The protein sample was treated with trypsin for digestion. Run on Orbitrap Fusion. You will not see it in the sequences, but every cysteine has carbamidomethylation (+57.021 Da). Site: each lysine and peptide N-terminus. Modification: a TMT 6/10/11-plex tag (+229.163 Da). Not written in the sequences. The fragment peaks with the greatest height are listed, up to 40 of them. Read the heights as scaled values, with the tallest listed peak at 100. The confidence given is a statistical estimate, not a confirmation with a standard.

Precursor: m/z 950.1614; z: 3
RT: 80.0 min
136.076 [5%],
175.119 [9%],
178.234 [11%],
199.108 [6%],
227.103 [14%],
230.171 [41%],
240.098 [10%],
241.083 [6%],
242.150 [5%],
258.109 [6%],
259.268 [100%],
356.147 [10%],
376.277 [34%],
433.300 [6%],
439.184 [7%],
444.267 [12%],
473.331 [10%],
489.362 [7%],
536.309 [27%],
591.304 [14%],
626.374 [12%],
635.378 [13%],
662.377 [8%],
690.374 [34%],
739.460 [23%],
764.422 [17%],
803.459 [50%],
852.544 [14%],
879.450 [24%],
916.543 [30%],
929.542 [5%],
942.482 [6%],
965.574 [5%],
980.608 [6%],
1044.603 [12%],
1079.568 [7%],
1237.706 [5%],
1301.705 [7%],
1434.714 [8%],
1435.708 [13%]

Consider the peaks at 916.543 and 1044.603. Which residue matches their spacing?
Observed 128.060, residue mass 128.059, matched to glutamine (Q).

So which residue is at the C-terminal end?
Lysine, written K.

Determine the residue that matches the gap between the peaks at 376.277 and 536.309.
Here the gap is 160.032, a match for cysteine (C) with carbamidomethylation with its residue mass of 160.031.

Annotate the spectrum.
y1 +K 376.277, y2 +C 536.309, y3 +V 635.378, y4 +E 764.422, y5 +D 879.450, y7 +TV 1079.568, y10 +PEE 1434.714, b2 +VD 444.267, b3 +M(ox) 591.304, b4 +V 690.374, b5 +L 803.459, b6 +I 916.543, b7 +Q 1044.603, b9 +QE 1301.705, b4-CH4SO 626.374, b5-CH4SO 739.460, b6-CH4SO 852.544, b7-CH4SO 980.608, b9-CH4SO 1237.706, a4 662.377, int(PE-CO) 199.108, int(PE) 227.103, int(QE-H2O) 240.098, int(IQ) 242.150, int(QE) 258.109, int(PEE) 356.147, intact tag 230.171, y10 M+1 1435.708

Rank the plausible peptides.
VDM(ox)VLIQQEIPEETVDEVCK
Certainty: 99%
Other possibilities: -